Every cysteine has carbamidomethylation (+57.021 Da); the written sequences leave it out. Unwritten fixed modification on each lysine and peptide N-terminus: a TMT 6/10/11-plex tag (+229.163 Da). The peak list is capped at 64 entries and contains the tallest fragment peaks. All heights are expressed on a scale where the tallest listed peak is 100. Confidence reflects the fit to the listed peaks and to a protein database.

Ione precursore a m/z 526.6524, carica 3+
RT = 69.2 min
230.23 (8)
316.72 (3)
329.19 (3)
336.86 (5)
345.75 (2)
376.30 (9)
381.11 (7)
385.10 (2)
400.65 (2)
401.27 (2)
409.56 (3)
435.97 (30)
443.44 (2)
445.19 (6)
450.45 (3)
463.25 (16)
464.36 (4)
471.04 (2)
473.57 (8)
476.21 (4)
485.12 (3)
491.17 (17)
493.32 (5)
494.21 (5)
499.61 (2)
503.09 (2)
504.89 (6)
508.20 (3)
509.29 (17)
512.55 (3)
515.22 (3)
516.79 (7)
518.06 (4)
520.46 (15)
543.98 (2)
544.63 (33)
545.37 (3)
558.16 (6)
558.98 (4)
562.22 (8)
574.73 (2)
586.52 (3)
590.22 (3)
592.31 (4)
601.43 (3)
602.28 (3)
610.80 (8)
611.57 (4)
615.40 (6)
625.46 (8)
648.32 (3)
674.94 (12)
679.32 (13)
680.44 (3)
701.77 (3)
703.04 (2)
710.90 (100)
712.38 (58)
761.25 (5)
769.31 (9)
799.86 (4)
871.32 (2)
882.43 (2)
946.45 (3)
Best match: VFRPGLSESK
Confidence: 99%
Other possibilities: n/a
Modified residues: only the fixed ones
Precursor mass error: +0.7 ppm
Matched intensity: 25%
Bond coverage: 7 of 9
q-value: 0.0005
Protein match: Heat shock 70 kDa protein 13 (Hspa13, Q8BM72)
Taxon: Mus musculus
Precursor neutral mass: 1576.935 Da
Order not shown by the fragments: P4-L6
Assigned peaks: b4-17 (712.38), y2 (463.25), y4 (679.32), b5-17 (769.31), y1 (376.30), y9^2 (625.46), b2 (476.21), y3 (592.31), y2 iso1 (464.36), y7 (946.45), b1 (329.19), y4 iso1 (680.44)

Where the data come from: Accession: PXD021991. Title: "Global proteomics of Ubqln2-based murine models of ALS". Species listed for the study: Homo sapiens and Mus musculus. Experimental condition: material: hippocampus; tmt channels: Ubqln2 knockout and wild type littermates mixed; method: TMT10-plex SPS-MS3, Orbitrap Fusion; fraction: 4. The sample was digested using trypsin. Precursors were fragmented using CID. Fragments were measured at unit resolution, so match them within 0.5 m/z.